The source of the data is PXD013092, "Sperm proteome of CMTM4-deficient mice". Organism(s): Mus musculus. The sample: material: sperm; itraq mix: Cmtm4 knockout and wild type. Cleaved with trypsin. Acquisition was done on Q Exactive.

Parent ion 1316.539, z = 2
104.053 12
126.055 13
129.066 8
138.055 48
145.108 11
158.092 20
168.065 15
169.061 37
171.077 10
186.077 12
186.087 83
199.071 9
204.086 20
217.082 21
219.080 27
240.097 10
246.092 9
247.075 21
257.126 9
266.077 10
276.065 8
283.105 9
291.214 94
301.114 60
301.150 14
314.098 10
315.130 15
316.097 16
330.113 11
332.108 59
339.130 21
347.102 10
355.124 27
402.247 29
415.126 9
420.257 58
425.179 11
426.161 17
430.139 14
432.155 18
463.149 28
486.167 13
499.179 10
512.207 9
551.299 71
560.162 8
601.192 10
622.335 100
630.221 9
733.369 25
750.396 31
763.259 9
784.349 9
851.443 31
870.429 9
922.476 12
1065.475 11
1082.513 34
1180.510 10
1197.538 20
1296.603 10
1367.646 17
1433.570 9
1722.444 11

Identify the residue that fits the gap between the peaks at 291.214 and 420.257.
Gap 129.043: glutamate (E), residue mass 129.043.

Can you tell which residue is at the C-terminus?
That is lysine (K).

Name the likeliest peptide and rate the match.
NADMSEDMQQDAVDC(cam)ATQAMEK(itraq4)
P(correct): 99%

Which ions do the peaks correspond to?
104.053 imm. M
145.108 cleaved tag
158.092 a2
169.061 b2-NH3
186.087 b2
199.071 internal SE-H2O
217.082 internal SE
219.080 internal MS
247.075 internal DM
257.126 internal QQ
276.065 internal DC(cam)
283.105 b3-H2O
291.214 y1
301.114 b3
301.150 internal ATQ
314.098 internal SED-H2O
315.130 internal QDA
332.108 internal SED
347.102 internal DC(cam)A
402.247 y2-H2O
415.126 b4-NH3
420.257 y2
432.155 b4
463.149 internal DMSE
551.299 y3
622.335 y4
630.221 b6-H2O
733.369 y5-NH3
750.396 y5
763.259 b7
851.443 y6
922.476 y7
1065.475 y8-NH3
1082.513 y8
1180.510 y9-NH3
1197.538 y9
1296.603 y10
1367.646 y11

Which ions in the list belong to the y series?
y1, y2, y3, y4, y5, y6, y7, y8, y9, y10 and y11.

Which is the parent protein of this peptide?
Dynein light chain 2, cytoplasmic (Dynll2, Q9D0M5), residues 10 to 31.

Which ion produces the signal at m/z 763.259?
Peak m/z 763.259 -> b7: the first 7 residues (NADMSED), charge 1+.

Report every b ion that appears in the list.
b2, b3, b4 and b7.